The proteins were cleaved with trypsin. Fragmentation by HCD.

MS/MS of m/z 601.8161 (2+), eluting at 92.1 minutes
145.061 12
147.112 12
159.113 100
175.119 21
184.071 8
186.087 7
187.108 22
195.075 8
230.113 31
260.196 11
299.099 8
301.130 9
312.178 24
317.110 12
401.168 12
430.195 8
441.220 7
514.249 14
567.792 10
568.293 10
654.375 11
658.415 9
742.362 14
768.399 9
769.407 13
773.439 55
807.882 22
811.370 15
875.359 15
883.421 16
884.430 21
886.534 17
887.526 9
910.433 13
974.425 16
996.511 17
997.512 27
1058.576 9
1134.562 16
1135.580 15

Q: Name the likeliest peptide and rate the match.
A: GSGDLN[+0.9840]GVEIIK [99%]

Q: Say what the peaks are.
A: b2 (145.061) | y1 (147.112) | b3-H2O (184.071) | y2 (260.196) | b4-H2O (299.099) | b4 (317.110) | int(GDLN[+0.9840]) (401.168) | b5 (430.195) | y6 (658.415) | y7 (773.439) | y8 (886.534) | y10 (1058.576)

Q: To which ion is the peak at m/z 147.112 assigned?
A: Peak at m/z 147.112, assigned y1: the last residue (K), charge 1+.

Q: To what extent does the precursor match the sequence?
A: Compared with the calculated m/z (601.8168), the error amounts to -1.2 ppm.

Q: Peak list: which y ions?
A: y1, y2, y6, y7, y8 and y10.

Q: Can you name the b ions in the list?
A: b2, b4 and b5.